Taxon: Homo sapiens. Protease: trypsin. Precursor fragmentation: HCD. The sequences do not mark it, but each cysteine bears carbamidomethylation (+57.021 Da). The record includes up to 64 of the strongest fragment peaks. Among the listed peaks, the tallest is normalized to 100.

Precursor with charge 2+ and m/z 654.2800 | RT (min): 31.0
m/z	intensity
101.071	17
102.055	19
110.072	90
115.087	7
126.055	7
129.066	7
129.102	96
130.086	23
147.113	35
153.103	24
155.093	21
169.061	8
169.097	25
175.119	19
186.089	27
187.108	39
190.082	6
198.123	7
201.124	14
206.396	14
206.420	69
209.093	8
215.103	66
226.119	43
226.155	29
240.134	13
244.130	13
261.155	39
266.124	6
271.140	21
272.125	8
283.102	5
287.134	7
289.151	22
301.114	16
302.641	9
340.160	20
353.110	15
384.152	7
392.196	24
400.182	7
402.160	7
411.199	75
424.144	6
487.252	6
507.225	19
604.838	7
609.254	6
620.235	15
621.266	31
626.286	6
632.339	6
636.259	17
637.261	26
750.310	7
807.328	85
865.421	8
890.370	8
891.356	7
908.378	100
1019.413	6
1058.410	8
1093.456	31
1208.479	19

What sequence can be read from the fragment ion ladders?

The precursor's neutral mass is 1306.545 Da, given m/z 654.2800 and charge 2+.

y ladder (C-terminus first), start = water + proton (19.018):
y1 147.113: +128.095 = K
y2 261.155: +114.042 = N
y3 392.196: +131.041 = M
y4 507.225: +115.029 = D
y5 621.266: +114.041 = N
y6 750.310: +129.044 = E
y7 807.328: +57.018 = G
y8 908.378: +101.050 = T
y10 1093.456: +185.078 = a gap, perhaps A + N, or G + Q
y11 1208.479: +115.023 = D
How far from the last y ion to MH+? 99.07 = V

In the b series, reading runs from the N-terminus and begins at a proton (1.007):
b2 215.103: +214.096 = a gap, perhaps D + V
b3 272.125: +57.022 = G
b4 400.182: +128.057 = Q

The assignment is VDGQTGENDMNK, and calculation gives its mass as 1306.546 Da.

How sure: 0.99
Peak assignments: 101.07 Q immonium, 102.06 E immonium, 129.10 y1-H2O, 130.09 y1-NH3, 147.11 y1, 187.11 a2, 215.10 b2, 244.13 a3, 261.16 y2, 272.13 b3, 287.13 int(GQT), 301.11 int(DGQ), 392.20 y3, 400.18 b4, 402.16 int(DGQT), 507.23 y4, 621.27 y5, 750.31 y6, 807.33 y7, 890.37 y8-H2O, 891.36 y8-NH3, 908.38 y8, 1019.41 y9-NH3, 1093.46 y10, 1208.48 y11